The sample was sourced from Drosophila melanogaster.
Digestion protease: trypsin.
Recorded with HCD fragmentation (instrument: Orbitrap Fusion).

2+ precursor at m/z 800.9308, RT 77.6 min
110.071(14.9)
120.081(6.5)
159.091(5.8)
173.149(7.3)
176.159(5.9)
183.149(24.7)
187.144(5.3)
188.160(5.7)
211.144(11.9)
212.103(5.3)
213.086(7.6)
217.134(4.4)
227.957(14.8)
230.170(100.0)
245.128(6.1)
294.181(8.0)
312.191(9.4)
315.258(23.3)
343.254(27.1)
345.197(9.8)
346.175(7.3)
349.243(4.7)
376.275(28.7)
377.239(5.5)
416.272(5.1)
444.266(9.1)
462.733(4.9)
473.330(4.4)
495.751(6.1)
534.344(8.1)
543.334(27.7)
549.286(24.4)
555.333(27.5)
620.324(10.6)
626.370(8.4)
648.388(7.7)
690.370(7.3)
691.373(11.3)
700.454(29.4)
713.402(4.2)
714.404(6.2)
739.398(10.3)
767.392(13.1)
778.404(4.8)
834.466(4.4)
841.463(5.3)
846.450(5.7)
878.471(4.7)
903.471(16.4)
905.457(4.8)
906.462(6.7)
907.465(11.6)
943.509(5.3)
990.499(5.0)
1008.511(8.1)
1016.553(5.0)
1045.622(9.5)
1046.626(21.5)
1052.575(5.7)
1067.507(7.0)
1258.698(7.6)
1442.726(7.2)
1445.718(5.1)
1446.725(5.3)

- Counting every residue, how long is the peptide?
  Residues: 10.

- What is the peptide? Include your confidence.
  {"[TMT6plex]-FGDAFWNSAK[TMT6plex]": "99%"}

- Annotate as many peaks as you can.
  y(1) (376.275) | y(3) (534.344) | y(4) (648.388) | y(5) (834.466) | y(7) (1052.575) | b(1) (377.239) | b(3) (549.286) | b(4) (620.324) | b(5) (767.392) | b(7) (1067.507) | a(1) (349.243) | a(5) (739.398) | immonium F (120.081) | immonium W (159.091) | intact tag (230.170)

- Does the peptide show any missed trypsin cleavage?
  The peptide contains none.